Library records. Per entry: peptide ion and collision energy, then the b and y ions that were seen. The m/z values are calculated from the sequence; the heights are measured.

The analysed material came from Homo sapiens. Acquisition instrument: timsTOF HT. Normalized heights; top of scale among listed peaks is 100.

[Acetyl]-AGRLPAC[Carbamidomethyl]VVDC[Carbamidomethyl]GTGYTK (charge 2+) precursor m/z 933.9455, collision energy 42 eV
440.2616 37 b4
468.2453 44 y4
569.2930 100 y5
626.3144 53 y6
786.3451 61 y7
901.3720 99 y8
1081.5459 72 b10
1298.5980 31 b12

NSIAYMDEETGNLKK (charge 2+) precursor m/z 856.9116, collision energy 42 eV
315.1663 100 b3
386.2034 63 b4
388.2918 34 y3
549.2667 60 b5
559.3562 42 y5
660.4039 61 y6
680.3073 31 b6
789.4465 48 y7
918.4891 45 y8
924.3768 43 b8
1033.5160 71 y9
1053.4193 23 b9
1164.5565 43 y10
1327.6199 40 y11
1398.6570 18 y12
1438.6155 55 b13

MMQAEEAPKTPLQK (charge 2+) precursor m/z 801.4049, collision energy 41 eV
275.1714 56 y2
391.1468 56 b3
485.3082 100 y4
586.3559 49 y5
591.2265 26 b5
720.2691 36 b6
811.5036 22 y7
882.5407 46 y8
1011.5833 32 y9
1211.6631 22 y11
1327.6384 24 b12

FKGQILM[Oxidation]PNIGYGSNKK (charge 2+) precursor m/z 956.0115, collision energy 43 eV
333.1921 75 b3
389.2507 73 y3
461.2507 51 b4
533.3042 100 y5
574.3348 33 b5
687.4188 39 b6
753.3890 31 y7
834.4542 50 b7
866.4730 58 y8
980.5160 37 y9
1077.5687 30 y10
1158.6340 40 b10
1224.6041 45 y11
1337.6882 88 y12
1378.7188 72 b12
1578.8308 66 y14

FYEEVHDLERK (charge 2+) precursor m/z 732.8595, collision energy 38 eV
303.2139 100 y2
545.3406 40 y4
569.2242 39 b4
660.3675 30 y5
797.4265 40 y6
805.3515 27 b6
920.3785 27 b7
1154.5801 44 y9